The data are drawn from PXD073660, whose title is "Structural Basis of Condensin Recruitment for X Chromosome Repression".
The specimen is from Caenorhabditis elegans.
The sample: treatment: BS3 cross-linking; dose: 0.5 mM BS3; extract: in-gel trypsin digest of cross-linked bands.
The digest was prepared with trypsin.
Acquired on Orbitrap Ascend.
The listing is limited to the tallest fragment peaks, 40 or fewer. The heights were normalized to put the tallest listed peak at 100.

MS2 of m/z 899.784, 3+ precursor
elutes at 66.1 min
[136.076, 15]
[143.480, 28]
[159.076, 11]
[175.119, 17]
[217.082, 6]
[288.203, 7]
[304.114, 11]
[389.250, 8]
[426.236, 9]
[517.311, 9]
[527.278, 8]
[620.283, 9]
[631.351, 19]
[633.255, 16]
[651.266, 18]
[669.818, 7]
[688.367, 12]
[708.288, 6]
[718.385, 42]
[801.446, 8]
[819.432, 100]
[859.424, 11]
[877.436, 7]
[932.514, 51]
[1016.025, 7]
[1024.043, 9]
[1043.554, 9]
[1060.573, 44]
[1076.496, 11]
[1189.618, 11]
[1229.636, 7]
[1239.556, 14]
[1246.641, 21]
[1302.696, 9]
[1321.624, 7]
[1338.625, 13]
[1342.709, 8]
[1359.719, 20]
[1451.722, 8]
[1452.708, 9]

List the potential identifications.
1. TDSLSM[Oxidation]PSIQYVLE[Carbamidomethyl]QLTSNQTLR (0.90)

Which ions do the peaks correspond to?
175.12 [y1 +R], 288.20 [y2 +L], 389.25 [y3 +T], 517.31 [y4 +Q], 631.35 [y5 +N], 718.39 [y6 +S], 819.43 [y7 +T], 932.51 [y8 +L], 1060.57 [y9 +Q], 1246.64 [y10 +E[Carbamidomethyl]], 1359.72 [y11 +L], 1024.04 [y17^2], 217.08 [b2 +TD], 304.11 [b3 +S], 651.27 [b6 +LSM[Oxidation]], 1076.50 [b10], 1239.56 [b11 +Y], 1338.63 [b12 +V], 1451.72 [b13 +L], 1043.55 [y9-NH3], 1342.71 [y11-NH3], 633.26 [b6-H2O], 426.24 [internal-PSIQ], 527.28 [internal-VLE[Carbamidomethyl]Q], 688.37 [internal-PSIQYV], 136.08 [imm Y]

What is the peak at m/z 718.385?
mz=718.385; ion=y6; description=the last 6 residues (SNQTLR), charge 1+

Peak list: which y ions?
y1, y2, y3, y4, y5, y6, y7, y8, y9, y10, y11 and y17.

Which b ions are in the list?
b2, b3, b6, b10, b11, b12 and b13.

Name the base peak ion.
m/z 819.432 corresponds to y7, i.e. the last 7 residues (TSNQTLR), charge 1+.